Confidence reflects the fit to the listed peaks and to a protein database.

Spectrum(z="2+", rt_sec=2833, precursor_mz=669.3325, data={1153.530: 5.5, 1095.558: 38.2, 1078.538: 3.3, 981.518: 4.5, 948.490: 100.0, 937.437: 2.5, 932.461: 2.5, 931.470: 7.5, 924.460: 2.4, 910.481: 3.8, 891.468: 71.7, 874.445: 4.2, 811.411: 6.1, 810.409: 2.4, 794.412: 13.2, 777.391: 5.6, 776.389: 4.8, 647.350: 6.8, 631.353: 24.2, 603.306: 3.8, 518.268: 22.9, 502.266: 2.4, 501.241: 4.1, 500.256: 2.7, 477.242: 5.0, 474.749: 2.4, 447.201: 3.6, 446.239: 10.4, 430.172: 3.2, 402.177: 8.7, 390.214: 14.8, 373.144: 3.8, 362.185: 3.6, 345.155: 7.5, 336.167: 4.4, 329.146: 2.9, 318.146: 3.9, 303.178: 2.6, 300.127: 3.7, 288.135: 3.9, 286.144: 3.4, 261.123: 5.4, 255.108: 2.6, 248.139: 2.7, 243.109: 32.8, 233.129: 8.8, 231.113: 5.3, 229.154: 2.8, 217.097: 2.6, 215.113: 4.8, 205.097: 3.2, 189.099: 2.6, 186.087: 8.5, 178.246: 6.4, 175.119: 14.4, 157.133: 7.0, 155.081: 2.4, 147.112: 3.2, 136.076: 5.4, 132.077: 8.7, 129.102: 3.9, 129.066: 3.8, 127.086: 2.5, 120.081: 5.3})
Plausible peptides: {"GGQFGPYLQSQR": 0.99}
Formula: C59H88N18O18; Theoretical neutral mass: 1336.6524 Da; Error: -1.5 ppm; Matched intensity: 76%; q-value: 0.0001; Measured neutral mass: 1336.650 Da; Order taken from the database: G1-Q3
Assignments: immonium F = 120.08; GP-CO internal = 127.09; immonium Y = 136.08; GP internal = 155.08; y(1) = 175.12; GQ internal = 186.09; FG internal = 205.10; a(3) = 215.11; PY-CO internal = 233.13; b(3) = 243.11; PY internal = 261.12; y(2) = 303.18; GPY internal = 318.15; y(3) = 390.21; b(5)-NH3 = 430.17; y(7) 2+ = 446.24; b(5) = 447.20; y(8) 2+ = 474.75; y(4)-H2O = 500.26; y(4)-NH3 = 501.24; PYLQ internal = 502.27; y(4) = 518.27; y(10)-H2O 2+ = 603.31; y(5) = 631.35; y(6)-NH3 = 777.39; y(6) = 794.41; y(7)-NH3 = 874.45; y(7) = 891.47; y(8)-NH3 = 931.47; y(8) = 948.49; y(9)-NH3 = 1078.54; y(9) = 1095.56

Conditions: The analysed material came from Moorella thermoacetica ATCC 39073. Proteolytic enzyme: trypsin. For these measurements the instrument was Orbitrap Fusion Lumos and fragmentation was done by HCD.